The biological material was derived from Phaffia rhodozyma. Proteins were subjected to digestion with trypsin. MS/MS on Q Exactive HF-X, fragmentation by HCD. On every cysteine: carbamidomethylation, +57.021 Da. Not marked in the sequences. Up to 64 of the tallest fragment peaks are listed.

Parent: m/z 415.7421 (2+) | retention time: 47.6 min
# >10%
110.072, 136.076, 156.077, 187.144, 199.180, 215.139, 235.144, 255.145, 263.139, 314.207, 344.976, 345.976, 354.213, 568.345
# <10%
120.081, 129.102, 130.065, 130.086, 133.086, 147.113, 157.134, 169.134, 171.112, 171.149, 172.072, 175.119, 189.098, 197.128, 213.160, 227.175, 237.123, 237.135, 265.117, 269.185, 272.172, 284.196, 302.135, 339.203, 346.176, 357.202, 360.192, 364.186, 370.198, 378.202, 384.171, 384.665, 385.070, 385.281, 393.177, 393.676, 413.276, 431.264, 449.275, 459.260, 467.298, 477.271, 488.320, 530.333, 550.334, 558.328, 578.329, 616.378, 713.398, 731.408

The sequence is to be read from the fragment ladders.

Neutral precursor mass: 829.470 Da, from m/z 415.7421 at charge 2+.

y series, read from the C-terminus, starting from water plus a proton (19.018):
y1 156.077: +137.059 = H
y2 255.145: +99.068 = V
y3 354.213: +99.068 = V
y4 467.298: +113.085 = L/I
y5 568.345: +101.047 = T
y6 731.408: +163.063 = Y
Last y ion to whole peptide (MH+): 99.07 = V

In the b series, reading runs from the N-terminus and begins at a proton (1.007):
b2 263.139: +262.132 = a gap, perhaps V + Y
b3 364.186: +101.047 = T
b4 477.271: +113.085 = L/I
Remainder from the last b ion to MH+ minus water: 335.20 = residues not identified by this step

VYTIVVH is the matched peptide, and its calculated mass is 829.470 Da. The steps do not tell L from I, so the letters chosen there are not shown by the ladders.

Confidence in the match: confident
Ions assigned: Imm-H at 110.07, Imm-Y at 136.08, y1 at 156.08, internal TI-CO at 187.14, internal TI-H2O at 197.13, internal IV at 213.16, internal TI at 215.14, a2 at 235.14, internal YT-CO at 237.12, y2-H2O at 237.14, y2 at 255.15, b2 at 263.14, internal YT at 265.12, internal TIV at 314.21, b3-H2O at 346.18, y3 at 354.21, y6-H2O++ at 357.20, internal YTI-H2O at 360.19, b3 at 364.19, internal YTI at 378.20, internal TIVV at 413.28, a4 at 449.28, b4-H2O at 459.26, y4 at 467.30, b4 at 477.27, y5-H2O at 550.33, b5-H2O at 558.33, y5 at 568.35, y6-H2O at 713.40, y6 at 731.41